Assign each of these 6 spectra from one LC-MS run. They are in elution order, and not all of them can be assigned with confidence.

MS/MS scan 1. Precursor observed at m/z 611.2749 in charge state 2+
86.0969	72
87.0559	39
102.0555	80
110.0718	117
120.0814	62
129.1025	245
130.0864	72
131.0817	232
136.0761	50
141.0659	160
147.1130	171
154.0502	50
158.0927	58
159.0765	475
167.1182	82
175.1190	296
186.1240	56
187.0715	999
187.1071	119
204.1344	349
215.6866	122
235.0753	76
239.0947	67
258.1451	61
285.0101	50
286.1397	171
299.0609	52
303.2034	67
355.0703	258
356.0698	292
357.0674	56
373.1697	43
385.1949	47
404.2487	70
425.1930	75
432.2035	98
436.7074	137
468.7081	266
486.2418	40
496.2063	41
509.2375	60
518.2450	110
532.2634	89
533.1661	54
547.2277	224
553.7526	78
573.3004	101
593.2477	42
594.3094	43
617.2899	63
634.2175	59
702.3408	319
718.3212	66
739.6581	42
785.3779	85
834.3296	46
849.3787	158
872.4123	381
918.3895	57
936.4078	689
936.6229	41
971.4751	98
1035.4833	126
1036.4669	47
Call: unknown

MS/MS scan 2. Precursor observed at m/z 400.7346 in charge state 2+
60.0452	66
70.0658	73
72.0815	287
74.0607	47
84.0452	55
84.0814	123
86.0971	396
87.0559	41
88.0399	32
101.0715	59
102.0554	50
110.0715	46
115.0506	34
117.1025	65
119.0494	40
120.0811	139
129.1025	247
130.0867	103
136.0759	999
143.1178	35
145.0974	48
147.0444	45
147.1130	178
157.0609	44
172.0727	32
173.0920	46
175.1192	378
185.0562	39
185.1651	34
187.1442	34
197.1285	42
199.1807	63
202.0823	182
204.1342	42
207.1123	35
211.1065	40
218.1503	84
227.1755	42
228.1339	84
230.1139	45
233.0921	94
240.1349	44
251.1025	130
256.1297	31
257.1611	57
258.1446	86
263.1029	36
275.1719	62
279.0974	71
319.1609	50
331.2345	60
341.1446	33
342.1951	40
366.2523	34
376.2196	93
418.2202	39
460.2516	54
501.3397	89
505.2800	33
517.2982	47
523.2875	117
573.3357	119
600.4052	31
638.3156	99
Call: VQLVADR
Probability: 20%
Not ruled out: QVIQNAK, probability 15%; other, probability 65%
The fragments do not clearly separate these candidates.
Fragment annotation under the best match:
175.12  y1 +R
460.25  y4 +VAD
573.34  y5 +L
228.13  b2 +VQ
342.20  y6-H2O++
211.11  b2-NH3
72.08  imm(V)
84.05  imm(Q-NH3)
86.10  imm(L/I)
88.04  imm(D)
101.07  imm(Q)

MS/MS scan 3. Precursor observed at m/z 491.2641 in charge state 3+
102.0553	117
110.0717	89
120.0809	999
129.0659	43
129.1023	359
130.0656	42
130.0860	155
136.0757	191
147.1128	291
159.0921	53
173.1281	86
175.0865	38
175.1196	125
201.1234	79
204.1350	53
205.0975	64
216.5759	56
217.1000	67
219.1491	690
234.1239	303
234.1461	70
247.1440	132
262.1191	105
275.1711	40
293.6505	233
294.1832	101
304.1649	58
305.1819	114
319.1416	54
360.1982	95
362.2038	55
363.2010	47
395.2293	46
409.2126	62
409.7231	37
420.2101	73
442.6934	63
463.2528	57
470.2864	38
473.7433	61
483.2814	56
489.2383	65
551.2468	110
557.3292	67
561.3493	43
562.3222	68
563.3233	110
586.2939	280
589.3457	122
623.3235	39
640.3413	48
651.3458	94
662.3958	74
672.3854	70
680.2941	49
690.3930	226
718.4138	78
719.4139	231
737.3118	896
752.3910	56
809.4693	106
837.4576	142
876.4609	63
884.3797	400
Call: SIKEVLSEPEGQR
Probability: 80%
Not ruled out: other, probability 20%
Fragment annotation:
175.12  y1 +R
360.20  y3 +GQ
489.24  y4 +E
586.29  y5 +P
293.65  y5++
201.12  b2 +SI
557.33  b5 +KEV
173.13  a2
102.06  imm(E)
Likely co-fragmented peptide: VFGEMDASK, 2+, precursor 492.23. Ions: y1 147.11, y2 234.15, b2 247.14, b3 304.16, y3 305.18, y4 420.21, y5 551.25, y6 680.29, y7 737.31, y8 884.38

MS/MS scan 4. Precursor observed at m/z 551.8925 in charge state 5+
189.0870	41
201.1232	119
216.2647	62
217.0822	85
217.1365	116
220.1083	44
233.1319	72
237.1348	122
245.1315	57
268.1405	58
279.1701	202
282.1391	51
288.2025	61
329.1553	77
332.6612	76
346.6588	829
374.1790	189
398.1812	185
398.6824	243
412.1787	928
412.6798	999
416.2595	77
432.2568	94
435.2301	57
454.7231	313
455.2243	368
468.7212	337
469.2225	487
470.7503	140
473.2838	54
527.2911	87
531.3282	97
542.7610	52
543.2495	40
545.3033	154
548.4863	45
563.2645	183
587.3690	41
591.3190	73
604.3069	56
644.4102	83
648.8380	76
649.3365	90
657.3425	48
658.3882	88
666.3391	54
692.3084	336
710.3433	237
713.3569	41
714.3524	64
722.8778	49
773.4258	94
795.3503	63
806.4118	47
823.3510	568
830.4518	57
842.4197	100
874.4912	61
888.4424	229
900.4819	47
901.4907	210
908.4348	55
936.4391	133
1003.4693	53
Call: unknown
A peptide near this m/z would explain some peaks: GDRPHEMIF, 2+, precursor 551.26. Ions: y2 279.17, b3 329.16, b5 563.26, b6 692.31, b7 823.35, b8 936.44

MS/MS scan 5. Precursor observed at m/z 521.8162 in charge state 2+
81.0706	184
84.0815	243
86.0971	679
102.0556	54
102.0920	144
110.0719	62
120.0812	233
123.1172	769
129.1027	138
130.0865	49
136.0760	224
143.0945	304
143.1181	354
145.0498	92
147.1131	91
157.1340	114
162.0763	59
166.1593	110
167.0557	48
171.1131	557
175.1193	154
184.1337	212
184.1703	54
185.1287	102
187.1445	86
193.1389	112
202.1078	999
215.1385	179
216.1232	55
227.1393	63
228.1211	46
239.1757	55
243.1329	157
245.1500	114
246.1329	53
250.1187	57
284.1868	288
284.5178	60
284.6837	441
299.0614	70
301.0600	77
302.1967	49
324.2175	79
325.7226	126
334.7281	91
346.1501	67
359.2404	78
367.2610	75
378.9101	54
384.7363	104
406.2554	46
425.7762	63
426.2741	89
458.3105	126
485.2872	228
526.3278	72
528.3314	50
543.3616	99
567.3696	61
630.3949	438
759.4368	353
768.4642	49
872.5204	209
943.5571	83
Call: unknown

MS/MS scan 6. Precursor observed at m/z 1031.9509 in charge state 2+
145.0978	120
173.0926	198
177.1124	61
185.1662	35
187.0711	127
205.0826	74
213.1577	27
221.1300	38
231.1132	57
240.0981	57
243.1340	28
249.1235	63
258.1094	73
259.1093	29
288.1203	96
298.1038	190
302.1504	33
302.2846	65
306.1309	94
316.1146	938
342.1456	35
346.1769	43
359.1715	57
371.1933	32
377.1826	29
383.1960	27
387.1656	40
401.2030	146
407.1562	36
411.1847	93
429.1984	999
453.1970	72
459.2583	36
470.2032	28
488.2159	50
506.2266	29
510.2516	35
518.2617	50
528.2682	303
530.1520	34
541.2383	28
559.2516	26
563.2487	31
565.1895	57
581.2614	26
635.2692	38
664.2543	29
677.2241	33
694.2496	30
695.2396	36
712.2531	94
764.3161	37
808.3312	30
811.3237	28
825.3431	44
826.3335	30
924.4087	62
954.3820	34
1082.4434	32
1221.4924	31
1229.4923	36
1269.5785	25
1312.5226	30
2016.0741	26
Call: none found

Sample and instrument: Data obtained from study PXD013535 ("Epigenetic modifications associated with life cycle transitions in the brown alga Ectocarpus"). Species of origin: Ectocarpus siliculosus. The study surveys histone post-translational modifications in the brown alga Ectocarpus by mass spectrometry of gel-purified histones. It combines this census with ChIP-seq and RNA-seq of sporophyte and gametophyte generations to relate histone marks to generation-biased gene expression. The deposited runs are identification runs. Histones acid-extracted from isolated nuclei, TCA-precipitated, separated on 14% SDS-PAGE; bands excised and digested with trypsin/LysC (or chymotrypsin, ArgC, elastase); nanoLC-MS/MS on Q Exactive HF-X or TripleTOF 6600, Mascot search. Sample details: strain: Ec32; material: histones from isolated nuclei; extract: acid-extracted histones, SDS-PAGE gel band, protease digest. Enzyme: trypsin. Acquired on Q Exactive HF-X with HCD.